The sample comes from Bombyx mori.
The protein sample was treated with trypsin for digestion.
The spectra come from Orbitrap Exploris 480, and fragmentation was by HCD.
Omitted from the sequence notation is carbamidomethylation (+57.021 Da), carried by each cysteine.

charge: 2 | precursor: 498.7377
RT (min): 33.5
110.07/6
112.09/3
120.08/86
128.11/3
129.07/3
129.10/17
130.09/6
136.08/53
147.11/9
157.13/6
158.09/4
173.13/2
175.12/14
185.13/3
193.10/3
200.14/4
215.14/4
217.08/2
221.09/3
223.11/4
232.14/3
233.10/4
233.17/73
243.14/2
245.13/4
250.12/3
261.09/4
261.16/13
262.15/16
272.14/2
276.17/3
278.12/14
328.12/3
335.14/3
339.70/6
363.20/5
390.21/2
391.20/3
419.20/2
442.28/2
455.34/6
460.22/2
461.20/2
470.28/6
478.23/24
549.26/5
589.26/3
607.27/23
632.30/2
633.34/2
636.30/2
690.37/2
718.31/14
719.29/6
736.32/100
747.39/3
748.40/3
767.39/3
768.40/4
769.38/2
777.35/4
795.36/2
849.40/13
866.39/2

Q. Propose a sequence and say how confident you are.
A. FIEESESR [almost certain]

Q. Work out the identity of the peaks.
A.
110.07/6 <?>
112.09/3 <immonium R-NH3>
120.08/86 <immonium F>
128.11/3 <?>
129.07/3 <?>
129.10/17 <?>
130.09/6 <?>
136.08/53 <?>
147.11/9 <?>
157.13/6 <?>
158.09/4 <y1-NH3>
173.13/2 <?>
175.12/14 <y1>
185.13/3 <?>
193.10/3 <?>
200.14/4 <?>
215.14/4 <int(IE-CO)>
217.08/2 <int(ES)>
221.09/3 <?>
223.11/4 <?>
232.14/3 <?>
233.10/4 <?>
233.17/73 <a2>
243.14/2 <int(IE)>
245.13/4 <y2-NH3>
250.12/3 <?>
261.09/4 <?>
261.16/13 <b2>
262.15/16 <y2>
272.14/2 <?>
276.17/3 <?>
278.12/14 <?>
328.12/3 <?>
335.14/3 <?>
339.70/6 <?>
363.20/5 <?>
390.21/2 <b3>
391.20/3 <y3>
419.20/2 <?>
442.28/2 <?>
455.34/6 <?>
460.22/2 <?>
461.20/2 <y4-NH3>
470.28/6 <?>
478.23/24 <y4>
549.26/5 <?>
589.26/3 <y5-H2O>
607.27/23 <y5>
632.30/2 <?>
633.34/2 <?>
636.30/2 <?>
690.37/2 <?>
718.31/14 <y6-H2O>
719.29/6 <y6-NH3>
736.32/100 <y6>
747.39/3 <?>
748.40/3 <?>
767.39/3 <?>
768.40/4 <?>
769.38/2 <?>
777.35/4 <?>
795.36/2 <?>
849.40/13 <y7>
866.39/2 <?>
Probable second peptide in the scan: DRVVYGGNSADSTR [z=3] - b2 272.14, y2 276.17, y3 363.20, b4 470.28, b5 633.34, y6 636.30, b6 690.37, b7 747.39